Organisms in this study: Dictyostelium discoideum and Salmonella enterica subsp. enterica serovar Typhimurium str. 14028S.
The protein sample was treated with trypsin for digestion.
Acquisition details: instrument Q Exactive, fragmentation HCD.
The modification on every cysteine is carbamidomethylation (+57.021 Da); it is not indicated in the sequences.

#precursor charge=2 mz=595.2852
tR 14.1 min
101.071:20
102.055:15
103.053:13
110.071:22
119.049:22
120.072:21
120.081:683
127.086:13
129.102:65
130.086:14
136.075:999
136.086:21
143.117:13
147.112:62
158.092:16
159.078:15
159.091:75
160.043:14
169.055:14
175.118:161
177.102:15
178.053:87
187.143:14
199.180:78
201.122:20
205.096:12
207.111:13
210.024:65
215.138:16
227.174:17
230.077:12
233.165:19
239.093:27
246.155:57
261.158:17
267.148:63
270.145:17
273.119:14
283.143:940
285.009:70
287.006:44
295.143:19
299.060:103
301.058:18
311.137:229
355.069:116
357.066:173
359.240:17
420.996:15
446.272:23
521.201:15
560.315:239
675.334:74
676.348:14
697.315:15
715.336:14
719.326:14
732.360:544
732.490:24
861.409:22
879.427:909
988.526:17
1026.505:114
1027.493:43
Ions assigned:
y1 +R: 175.118
y2 +A: 246.155
y3 +I: 359.240
y4 +S: 446.272
y5 +N: 560.315
y6 +D: 675.334
y7 +G: 732.360
y8 +F: 879.427
y9 +F: 1026.505
b2 +YF: 311.137
y1-NH3: 158.092
y7-NH3: 715.336
y8-H2O: 861.409
a2: 283.143
FG-CO internal: 177.102
SI internal: 201.122
FG internal: 205.096
DN internal: 230.077
FF-CO internal: 267.148
FF internal: 295.143
immonium F: 120.081
immonium Y: 136.075
Best hit: YFFGDNSIAR
Confidence: secure, 99%
Modifications: none
Molecular formula: C55H76N14O16
Calculated monoisotopic mass: 1188.5564 Da
Precursor error: -0.4 ppm
Protein match: Uncharacterized protein (DDB_G0286269, Q54M12)
Residues: 926-935
Taxon: Dictyostelium discoideum
Measured neutral mass: 1188.556 Da
Residues whose order the peaks leave open: none